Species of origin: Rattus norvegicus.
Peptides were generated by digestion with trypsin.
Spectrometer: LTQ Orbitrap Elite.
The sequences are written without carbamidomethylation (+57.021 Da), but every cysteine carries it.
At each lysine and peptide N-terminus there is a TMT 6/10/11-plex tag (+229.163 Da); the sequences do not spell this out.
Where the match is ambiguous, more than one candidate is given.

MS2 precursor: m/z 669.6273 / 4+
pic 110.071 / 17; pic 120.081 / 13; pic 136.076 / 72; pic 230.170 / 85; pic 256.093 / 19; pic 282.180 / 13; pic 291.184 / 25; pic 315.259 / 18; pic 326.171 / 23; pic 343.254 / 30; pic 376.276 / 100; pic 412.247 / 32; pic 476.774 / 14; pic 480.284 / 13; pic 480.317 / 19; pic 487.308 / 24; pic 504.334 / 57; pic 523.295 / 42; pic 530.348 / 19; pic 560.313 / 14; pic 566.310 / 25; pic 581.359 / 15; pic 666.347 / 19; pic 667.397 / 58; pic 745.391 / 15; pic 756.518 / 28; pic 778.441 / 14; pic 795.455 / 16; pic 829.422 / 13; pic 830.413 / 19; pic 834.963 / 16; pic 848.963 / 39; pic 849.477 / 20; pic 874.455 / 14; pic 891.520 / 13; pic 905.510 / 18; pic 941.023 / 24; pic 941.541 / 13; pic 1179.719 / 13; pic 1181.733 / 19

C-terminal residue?
Lysine, i.e. K.

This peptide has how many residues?
Residue count: 16.

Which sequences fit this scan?
LHTLEEEKEELAQYQK
Chance of being right: 0.99

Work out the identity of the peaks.
imm(H) at 110.071; imm(Y) at 136.076; intact tag at 230.170; b3-H2O++ at 282.180; b3++ at 291.184; a1+ at 315.259; b1+ at 343.254; y1+ at 376.276; b5++ at 412.247; b6++ at 476.774; b8+++ at 480.284; b2+ at 480.317; y2-NH3+ at 487.308; y2+ at 504.334; b9+++ at 523.295; b10+++ at 566.310; b3+ at 581.359; y3+ at 667.397; int. EEEK at 745.391; y4+ at 795.455; b10++ at 848.963; b11++ at 905.510; b12++ at 941.023

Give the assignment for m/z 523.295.
The peak at m/z 523.295 comes from b9+++, that is, the first 9 residues (LHTLEEEKE), charge 3+.